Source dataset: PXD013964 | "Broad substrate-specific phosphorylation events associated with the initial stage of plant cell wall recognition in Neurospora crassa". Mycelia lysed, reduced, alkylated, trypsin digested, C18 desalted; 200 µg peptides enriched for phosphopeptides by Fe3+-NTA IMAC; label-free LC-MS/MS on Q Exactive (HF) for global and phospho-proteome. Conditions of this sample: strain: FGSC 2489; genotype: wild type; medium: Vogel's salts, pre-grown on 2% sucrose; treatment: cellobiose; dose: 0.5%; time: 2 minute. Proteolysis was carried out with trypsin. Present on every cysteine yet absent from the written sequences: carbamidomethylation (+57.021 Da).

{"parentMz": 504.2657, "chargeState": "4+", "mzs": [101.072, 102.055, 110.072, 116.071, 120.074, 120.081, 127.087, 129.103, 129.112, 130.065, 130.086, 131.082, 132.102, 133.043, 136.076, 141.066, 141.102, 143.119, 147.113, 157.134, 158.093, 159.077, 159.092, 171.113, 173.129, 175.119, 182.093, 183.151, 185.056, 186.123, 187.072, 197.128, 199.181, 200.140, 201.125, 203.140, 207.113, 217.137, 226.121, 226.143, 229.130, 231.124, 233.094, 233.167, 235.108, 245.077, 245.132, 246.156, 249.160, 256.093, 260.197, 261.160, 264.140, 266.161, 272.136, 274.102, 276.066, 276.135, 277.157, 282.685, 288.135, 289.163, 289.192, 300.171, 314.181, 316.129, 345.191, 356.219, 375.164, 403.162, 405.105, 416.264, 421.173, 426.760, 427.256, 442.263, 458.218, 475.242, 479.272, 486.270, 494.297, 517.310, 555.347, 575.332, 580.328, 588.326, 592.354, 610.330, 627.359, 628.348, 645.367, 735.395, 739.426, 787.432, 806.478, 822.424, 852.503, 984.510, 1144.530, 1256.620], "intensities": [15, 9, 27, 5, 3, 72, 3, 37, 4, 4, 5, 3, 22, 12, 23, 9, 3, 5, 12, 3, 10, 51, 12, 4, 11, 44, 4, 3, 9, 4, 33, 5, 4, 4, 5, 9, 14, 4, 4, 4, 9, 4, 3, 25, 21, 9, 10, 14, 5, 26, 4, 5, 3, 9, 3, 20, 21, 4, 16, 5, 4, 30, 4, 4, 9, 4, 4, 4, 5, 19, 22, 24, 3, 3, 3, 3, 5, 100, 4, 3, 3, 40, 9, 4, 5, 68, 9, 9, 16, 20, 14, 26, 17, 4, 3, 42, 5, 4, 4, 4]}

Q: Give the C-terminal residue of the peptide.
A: Arginine (R).

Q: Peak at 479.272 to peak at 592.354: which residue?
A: The interval measures 113.082 and matches leucine or isoleucine (L/I), residue mass 113.084.

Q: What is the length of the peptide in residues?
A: The peptide is 17 residues long.

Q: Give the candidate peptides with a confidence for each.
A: KHNVLFICDEIQTGIAR
Chance of being right: 0.90

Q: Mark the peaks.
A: imm F 120.081 | y(1) 175.119 | y(5) 517.310 | imm H 110.072 | y(4) 416.264 | int(CDE) 405.105 | y(6)-NH3 628.348 | b(6) 739.426 | y(6)-H2O 627.359 | imm Q 101.072 | y(6) 645.367 | y(2) 246.156 | imm C(cam) 133.043 | y(1)-NH3 158.093 | y(2)-NH3 229.130 | y(6)-H2O++ 314.181 | imm E 102.055 | b(5) 592.354 | b(2) 266.161 | b(7) 852.503 | y(9)-H2O 984.510 | b(5)-NH3 575.332 | b(3)-NH3++ 182.093 | imm R 129.112 | b(10) 1256.620 | b(4) 479.272 | b(7)++ 426.760

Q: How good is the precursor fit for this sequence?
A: The error is -6.4 ppm, given a calculated m/z of 504.2689.